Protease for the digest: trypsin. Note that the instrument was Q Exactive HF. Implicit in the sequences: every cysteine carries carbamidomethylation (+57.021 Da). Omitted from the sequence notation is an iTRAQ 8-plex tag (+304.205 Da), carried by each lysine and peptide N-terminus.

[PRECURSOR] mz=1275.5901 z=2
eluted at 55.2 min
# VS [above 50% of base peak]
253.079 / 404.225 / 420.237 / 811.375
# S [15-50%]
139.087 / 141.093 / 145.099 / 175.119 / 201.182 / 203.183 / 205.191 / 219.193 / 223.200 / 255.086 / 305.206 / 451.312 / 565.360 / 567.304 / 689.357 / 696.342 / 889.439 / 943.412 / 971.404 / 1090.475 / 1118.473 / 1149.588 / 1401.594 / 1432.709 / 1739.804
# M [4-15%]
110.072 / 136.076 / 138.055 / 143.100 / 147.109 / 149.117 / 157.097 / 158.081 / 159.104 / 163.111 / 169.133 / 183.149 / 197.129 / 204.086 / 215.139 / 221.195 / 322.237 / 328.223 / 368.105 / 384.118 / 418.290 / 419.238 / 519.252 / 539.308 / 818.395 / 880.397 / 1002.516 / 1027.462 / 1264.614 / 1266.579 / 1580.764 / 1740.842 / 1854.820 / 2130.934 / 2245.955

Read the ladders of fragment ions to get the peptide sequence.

Precursor: m/z 1275.5901; charge: 2+; neutral mass: 2549.166 Da.

y ions in order from the C-terminus, measured from water plus a proton (19.018):
y1 175.119: +156.101 = R
y3 404.225: +229.106 = a gap consistent with Q + T
y4 519.252: +115.027 = D
y6 689.357: +170.105 = a gap consistent with A + V, or G + L/I
y7 818.395: +129.038 = E
y8 889.439: +71.044 = A
y9 1002.516: +113.077 = L/I
y10 1149.588: +147.072 = F
y11 1264.614: +115.026 = D
y13 1432.709: +168.095 = a gap consistent with A + P
y15 1739.804: +307.095 = a gap consistent with C(+57.02) + F
y16 1854.820: +115.016 = D
y18 2130.934: +276.114 = a gap consistent with E + F
From the last y ion to the intact peptide (MH+): 419.24 = D with the terminal +304.21

b series (read from the N-terminus; start 1.007, a proton):
b1 420.237: +419.230 = D with the terminal +304.21
b2 567.304: +147.067 = F
b3 696.342: +129.038 = E
b4 811.375: +115.033 = D
b5 971.404: +160.029 = C(+57.02)
b6 1118.473: +147.069 = F
b? 1401.594: +283.121 = a gap consistent with P + W

What the steps support is DFEDCF<168.095>DFLAE<170.105>D<229.106>R; they leave the rest open. Read L as L or I.

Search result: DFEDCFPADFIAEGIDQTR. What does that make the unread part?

PA weighs 168.090, for the gap of 168.095.
GI weighs 170.106, for the gap of 170.105.
QT weighs 229.106, for the gap of 229.106.
Total: 2549.169 Da calculated, 2549.166 Da from the precursor.

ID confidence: near certain
Assigned peaks: 175.119 [y(1)], 404.225 [y(3)], 420.237 [b(1)], 519.252 [y(4)], 539.308 [a(2)], 567.304 [b(2)], 689.357 [y(6)], 696.342 [b(3)], 811.375 [b(4)], 818.395 [y(7)], 889.439 [y(8)], 943.412 [a(5)], 971.404 [b(5)], 1002.516 [y(9)], 1090.475 [a(6)], 1118.473 [b(6)], 1149.588 [y(10)], 1264.614 [y(11)], 1266.579 [parent-H2O^2+], 1401.594 [b(9)], 1432.709 [y(13)], 1739.804 [y(15)], 1854.820 [y(16)], 2130.934 [y(18)]